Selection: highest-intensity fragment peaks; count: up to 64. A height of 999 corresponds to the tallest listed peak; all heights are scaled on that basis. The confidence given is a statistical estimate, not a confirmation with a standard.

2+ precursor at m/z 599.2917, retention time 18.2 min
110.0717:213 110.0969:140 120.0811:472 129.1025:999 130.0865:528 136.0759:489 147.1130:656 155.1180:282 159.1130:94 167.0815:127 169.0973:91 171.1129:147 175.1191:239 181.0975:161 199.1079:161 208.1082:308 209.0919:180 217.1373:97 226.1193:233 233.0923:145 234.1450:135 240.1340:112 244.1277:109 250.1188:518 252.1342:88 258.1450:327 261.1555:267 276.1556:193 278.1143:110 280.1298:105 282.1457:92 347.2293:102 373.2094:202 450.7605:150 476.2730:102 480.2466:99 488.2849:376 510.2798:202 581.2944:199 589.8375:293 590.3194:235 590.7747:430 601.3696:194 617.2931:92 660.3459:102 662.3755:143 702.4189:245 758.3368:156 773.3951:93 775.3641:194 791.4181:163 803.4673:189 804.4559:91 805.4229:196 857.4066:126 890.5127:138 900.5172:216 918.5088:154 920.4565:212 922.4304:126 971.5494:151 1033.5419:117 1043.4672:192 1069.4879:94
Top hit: [+26.0157]-KGEFETGFEK
Confidence: weak
Neutral mass: 1196.569 Da
Labelled peaks:
129.1025,y1-H2O
147.1130,y1
130.0865,y1-NH3
120.0811,imm. F
590.7747,parent-NH3++
258.1450,y2-H2O
155.1180,b1
581.2944,y5
775.3641,b7
276.1556,y2
1043.4672,y9
758.3368,b7-NH3
922.4304,b8
857.4066,y7
480.2466,y4
617.2931,b5
282.1457,y5-H2O++

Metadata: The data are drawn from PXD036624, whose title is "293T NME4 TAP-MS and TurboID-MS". The biological source of the sample is Homo sapiens. Recorded for this sample: strain: HEK293T; material: cells; treatment: bait: NME4. Digest: trypsin. Instrument: Q Exactive HF, HCD.